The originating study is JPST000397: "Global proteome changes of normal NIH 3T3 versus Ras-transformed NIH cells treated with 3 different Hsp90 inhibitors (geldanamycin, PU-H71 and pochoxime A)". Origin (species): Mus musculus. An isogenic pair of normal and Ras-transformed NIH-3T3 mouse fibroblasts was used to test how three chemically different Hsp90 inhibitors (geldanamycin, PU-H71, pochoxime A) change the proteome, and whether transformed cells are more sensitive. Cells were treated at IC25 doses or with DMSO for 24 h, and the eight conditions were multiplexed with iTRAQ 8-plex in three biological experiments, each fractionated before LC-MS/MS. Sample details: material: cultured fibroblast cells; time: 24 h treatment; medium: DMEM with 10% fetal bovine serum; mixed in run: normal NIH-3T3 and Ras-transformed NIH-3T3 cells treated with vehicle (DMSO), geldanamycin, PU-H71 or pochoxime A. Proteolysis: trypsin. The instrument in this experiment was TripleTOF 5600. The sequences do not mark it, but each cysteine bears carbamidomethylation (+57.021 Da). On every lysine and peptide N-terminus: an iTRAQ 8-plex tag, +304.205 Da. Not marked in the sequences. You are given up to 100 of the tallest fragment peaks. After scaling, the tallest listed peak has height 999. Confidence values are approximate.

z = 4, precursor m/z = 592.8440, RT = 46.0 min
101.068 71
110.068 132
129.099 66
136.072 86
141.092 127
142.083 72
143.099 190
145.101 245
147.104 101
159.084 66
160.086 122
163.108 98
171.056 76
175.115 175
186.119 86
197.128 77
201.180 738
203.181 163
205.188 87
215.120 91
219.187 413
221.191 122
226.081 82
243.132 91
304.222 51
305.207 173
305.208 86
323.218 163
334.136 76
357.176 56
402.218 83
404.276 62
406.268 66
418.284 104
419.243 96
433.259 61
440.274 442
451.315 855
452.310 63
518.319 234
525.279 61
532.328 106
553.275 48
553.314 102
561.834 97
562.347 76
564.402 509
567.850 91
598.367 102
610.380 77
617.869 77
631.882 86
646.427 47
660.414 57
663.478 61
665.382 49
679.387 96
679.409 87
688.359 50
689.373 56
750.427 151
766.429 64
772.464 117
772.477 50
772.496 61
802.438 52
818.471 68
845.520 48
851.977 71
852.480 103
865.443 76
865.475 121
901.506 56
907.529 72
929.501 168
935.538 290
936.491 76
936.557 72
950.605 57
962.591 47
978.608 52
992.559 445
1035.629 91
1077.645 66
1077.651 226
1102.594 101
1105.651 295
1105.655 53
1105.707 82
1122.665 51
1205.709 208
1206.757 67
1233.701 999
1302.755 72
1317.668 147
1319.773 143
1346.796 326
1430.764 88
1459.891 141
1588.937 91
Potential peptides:
* HRPIGIGVQGLADAFILMR	0.90
Mods: only the fixed ones
Monoisotopic mass: 2367.3516 Da
Bonds covered: 14 of 18
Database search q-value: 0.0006
From protein: Ribonucleoside-diphosphate reductase large subunit (Rrm1, P07742)
Neutral mass: 2367.347 Da
Assigned peaks: b7(2+) = 518.319 | y1 = 175.115 | y6 = 750.427 | b10 = 1319.773 | immonium H = 110.068 | y4 = 532.328 | b2 = 598.367 | y3 = 419.243 | y5 = 679.387 | b7 = 1035.629 | b8(2+) = 567.850 | whole tag = 305.208 | b9(2+) = 631.882 | y3-NH3 = 402.218 | y7 = 865.443 | y8 = 936.491 | b10-NH3 = 1302.755 | b5(2+) = 433.259 | b6 = 978.608